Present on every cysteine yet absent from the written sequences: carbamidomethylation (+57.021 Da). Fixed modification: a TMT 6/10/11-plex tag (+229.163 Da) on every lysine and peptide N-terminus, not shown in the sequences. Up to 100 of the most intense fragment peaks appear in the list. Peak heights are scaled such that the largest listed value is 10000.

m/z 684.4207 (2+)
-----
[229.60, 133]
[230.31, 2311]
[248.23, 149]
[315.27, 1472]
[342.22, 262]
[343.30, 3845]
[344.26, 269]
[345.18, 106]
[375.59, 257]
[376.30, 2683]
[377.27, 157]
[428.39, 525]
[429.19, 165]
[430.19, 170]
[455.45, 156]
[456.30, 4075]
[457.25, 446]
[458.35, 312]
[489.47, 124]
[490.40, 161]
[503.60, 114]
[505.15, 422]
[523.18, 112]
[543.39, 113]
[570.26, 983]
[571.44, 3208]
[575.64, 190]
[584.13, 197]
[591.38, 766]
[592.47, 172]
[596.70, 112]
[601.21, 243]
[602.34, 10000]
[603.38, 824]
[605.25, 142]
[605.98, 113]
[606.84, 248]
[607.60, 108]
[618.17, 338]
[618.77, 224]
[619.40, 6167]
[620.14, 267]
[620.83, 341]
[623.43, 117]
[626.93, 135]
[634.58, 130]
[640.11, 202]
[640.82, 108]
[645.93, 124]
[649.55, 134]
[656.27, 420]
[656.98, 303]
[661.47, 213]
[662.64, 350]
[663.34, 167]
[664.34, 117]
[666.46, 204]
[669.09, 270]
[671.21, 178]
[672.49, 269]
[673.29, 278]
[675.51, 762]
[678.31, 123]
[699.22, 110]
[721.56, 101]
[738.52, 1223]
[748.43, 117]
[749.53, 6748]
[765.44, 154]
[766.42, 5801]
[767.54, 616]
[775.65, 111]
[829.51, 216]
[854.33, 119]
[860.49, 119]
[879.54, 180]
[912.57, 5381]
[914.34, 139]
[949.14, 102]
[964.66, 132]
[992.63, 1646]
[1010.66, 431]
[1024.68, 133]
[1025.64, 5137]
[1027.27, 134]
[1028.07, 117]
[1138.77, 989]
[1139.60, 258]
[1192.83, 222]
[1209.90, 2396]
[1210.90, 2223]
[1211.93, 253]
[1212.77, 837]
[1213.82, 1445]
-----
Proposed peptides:
1. LLYFPEK: very strong
Modified residues: only the fixed ones
Taxon: Paratrimastix pyriformis
Matched peaks: {"a1": 315.27, "b1": 343.30, "y1": 376.30, "y1 M+1": 377.27, "a2": 428.39, "b2": 456.30, "b2 M+1": 457.25, "a3": 591.38, "y3": 602.34, "y3 M+1": 603.38, "b3": 619.40, "prec-H2O^2": 675.51, "a4": 738.52, "y4": 749.53, "b4": 766.42, "b4 M+1": 767.54, "y5": 912.57, "b6": 992.63, "y6": 1025.64}

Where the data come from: The sample comes from Paratrimastix pyriformis. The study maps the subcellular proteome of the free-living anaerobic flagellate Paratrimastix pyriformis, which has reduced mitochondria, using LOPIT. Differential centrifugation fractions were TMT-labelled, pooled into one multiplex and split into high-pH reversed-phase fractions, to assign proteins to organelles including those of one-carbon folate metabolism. Experimental condition: material: cells; tmt channels: differential centrifugation subcellular fractions (LOPIT). Proteins were digested with trypsin. Fragment spectra were generated by CID and measured on Orbitrap Fusion. Fragments were measured at unit resolution, so match them within 0.5 m/z.